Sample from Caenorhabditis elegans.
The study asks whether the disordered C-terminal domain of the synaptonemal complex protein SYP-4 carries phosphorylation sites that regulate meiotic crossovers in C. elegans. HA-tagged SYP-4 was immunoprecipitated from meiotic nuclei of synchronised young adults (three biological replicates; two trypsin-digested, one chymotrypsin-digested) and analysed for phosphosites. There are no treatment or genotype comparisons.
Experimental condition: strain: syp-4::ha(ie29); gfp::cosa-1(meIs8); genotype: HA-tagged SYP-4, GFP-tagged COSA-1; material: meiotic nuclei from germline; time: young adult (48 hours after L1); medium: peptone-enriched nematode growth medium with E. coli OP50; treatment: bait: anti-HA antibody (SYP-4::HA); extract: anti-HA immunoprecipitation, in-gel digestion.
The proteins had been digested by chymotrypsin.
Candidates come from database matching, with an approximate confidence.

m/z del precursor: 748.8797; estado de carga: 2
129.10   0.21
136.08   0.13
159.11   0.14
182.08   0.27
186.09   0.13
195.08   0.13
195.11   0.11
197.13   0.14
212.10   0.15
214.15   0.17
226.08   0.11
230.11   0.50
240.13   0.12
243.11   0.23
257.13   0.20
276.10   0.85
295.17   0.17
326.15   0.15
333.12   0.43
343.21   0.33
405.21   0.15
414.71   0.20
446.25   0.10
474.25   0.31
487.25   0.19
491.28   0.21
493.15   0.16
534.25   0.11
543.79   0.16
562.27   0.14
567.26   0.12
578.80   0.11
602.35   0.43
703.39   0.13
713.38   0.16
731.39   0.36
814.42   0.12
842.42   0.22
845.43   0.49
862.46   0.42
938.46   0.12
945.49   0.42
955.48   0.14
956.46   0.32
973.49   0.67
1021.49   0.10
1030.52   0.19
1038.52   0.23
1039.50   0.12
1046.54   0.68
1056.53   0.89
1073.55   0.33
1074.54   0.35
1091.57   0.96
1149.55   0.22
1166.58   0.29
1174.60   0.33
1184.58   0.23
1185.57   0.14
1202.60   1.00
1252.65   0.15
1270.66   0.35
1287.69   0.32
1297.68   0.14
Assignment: VSRMKENQTQIY
Conf.: secure, 99%
Could also be: -
Calculated monoisotopic mass: 1495.7453 Da; Intensity explained: 50%; Cleavages seen: 9 of 11; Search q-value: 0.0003
Annotated peaks: 136.08 Imm-Y | 159.11 a2 | 182.08 y1 | 295.17 y2 | 343.21 b3 | 405.21 y3-H2O | 414.71 b7-NH3²⁺ | 446.25 a4 | 474.25 b4 | 487.25 b8²⁺ | 602.35 b5 | 703.39 a6 | 713.38 b6-H2O | 731.39 b6 | 845.43 b7 | 945.49 a8 | 955.48 b8-H2O | 956.46 b8-NH3 | 973.49 b8 | 1046.54 a9 | 1056.53 b9-H2O | 1074.54 b9 | 1174.60 a10 | 1184.58 b10-H2O | 1185.57 b10-NH3 | 1202.60 b10 | 1297.68 b11-H2O